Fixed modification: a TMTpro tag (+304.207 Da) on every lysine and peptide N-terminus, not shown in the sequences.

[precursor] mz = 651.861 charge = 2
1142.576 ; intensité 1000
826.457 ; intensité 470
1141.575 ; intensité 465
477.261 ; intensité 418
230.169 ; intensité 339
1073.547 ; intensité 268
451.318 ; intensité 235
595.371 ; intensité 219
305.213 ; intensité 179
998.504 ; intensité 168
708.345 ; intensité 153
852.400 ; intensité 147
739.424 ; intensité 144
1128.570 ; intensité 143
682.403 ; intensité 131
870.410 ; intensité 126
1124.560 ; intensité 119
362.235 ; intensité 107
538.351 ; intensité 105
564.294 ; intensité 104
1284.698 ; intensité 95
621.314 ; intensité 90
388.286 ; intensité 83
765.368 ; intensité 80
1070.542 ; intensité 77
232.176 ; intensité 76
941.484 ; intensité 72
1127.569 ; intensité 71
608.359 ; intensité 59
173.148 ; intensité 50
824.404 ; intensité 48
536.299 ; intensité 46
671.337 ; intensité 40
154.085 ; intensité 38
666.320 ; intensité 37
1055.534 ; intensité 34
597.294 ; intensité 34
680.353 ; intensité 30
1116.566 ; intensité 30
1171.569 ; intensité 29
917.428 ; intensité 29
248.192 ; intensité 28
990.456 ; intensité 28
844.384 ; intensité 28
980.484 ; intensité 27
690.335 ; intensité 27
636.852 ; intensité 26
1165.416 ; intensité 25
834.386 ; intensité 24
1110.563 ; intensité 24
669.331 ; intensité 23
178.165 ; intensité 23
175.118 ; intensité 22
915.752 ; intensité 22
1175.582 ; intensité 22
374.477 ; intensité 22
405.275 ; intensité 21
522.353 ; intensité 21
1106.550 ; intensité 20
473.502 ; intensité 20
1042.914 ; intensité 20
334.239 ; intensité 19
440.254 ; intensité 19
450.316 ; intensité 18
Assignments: 305.21 = whole tag; 334.24 = a1; 362.24 = b1; 451.32 = y1; 477.26 = b2; 536.30 = a3; 538.35 = y2; 564.29 = b3; 595.37 = y3; 621.31 = b4; 680.35 = a5; 682.40 = y4; 690.34 = b5-18; 708.35 = b5; 739.42 = y5; 765.37 = b6; 824.40 = a7; 826.46 = y6; 834.39 = b7-18; 852.40 = b7; 941.48 = y7
ID: GDSGSGSK
Confidence in the match: 99%
Modified residues: only the fixed ones | Theoretical neutral mass: 1301.7072 Da | Bonds covered: 7 of 7 | Protein's organism: Mus musculus

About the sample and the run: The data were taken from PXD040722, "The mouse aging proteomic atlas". The sample analysed here came from Mus musculus. Sample details: strain: C57BL/6J; genotype: wild type; mixed in run: ages 6, 15, 24 and 30 months. Peptides were generated by digestion with trypsin. Acquisition was done on Orbitrap Fusion Lumos.